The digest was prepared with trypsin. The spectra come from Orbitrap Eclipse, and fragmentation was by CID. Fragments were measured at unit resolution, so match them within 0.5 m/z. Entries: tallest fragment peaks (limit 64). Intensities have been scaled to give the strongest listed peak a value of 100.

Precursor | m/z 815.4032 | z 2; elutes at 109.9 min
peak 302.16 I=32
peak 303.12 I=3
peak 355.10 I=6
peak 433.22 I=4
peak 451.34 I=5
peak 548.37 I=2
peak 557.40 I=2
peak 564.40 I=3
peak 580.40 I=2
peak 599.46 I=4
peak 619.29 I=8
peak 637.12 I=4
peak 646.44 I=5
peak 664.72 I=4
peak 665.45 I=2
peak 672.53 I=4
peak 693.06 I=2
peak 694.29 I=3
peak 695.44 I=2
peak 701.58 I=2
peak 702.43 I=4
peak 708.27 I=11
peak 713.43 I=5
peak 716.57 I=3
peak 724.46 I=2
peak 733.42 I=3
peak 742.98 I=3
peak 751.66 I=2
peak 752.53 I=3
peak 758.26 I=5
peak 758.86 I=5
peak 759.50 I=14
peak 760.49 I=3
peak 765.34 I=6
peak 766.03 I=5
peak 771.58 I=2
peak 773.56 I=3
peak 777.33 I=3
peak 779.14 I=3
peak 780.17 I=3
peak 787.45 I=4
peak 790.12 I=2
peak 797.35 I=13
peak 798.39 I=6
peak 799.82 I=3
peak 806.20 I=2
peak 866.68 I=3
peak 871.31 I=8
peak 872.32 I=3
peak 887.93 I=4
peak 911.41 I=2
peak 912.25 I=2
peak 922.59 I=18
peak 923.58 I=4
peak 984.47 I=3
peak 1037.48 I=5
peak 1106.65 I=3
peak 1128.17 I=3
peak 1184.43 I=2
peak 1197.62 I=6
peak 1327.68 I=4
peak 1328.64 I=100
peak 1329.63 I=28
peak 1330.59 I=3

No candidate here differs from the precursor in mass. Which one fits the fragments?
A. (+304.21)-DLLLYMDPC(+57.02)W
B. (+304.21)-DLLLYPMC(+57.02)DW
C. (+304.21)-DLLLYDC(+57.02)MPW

The answer is C. Ion types: b and y; matched: 6 for A, 6 for B and 11 for C.

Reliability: high, 99%
What each peak is: y_2 at 302.16, y_3 at 433.22, b_3 at 646.44, y_5 at 708.27, b_4 at 759.50, b_4 isotope at 760.49, y_6 at 871.31, y_6 isotope at 872.32, b_5 at 922.59, b_5 isotope at 923.58, y_7 at 984.47, b_7 at 1197.62, b_8 at 1328.64, b_8 isotope at 1329.63